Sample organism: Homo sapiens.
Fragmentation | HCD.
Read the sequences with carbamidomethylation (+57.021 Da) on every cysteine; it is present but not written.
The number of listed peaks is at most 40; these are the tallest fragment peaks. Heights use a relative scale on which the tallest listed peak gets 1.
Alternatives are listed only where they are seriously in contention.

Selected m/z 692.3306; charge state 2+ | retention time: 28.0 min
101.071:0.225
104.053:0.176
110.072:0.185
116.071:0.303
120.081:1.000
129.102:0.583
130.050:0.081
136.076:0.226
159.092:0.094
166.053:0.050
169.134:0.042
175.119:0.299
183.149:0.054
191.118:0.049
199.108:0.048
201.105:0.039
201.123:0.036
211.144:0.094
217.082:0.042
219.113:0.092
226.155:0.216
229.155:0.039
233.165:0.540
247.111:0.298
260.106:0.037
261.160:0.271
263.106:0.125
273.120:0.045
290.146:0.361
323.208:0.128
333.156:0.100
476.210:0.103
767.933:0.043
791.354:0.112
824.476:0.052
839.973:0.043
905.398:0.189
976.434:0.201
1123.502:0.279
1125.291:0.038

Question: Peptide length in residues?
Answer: 12 residues.

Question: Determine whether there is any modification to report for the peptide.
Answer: No, nothing to report.

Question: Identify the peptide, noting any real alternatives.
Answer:
* FIFANVSEADDR (99%)

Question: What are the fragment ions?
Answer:
mz,ion
175.119,y1
290.146,y2
476.210,y4
791.354,y7
905.398,y8
976.434,y9
1123.502,y10
261.160,b2
273.120,y2-17
233.165,a2
191.118,internal FA-28
217.082,internal SE
219.113,internal FA
333.156,internal FAN
120.081,immonium F

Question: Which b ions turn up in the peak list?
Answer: b2.

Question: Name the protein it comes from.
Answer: C-X-C chemokine receptor type 4 (CXCR4, P61073), residues 172 to 183.

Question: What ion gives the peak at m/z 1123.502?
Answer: The ion observed at m/z 1123.502 is y10. It represents the last 10 residues (FANVSEADDR), charge 1+.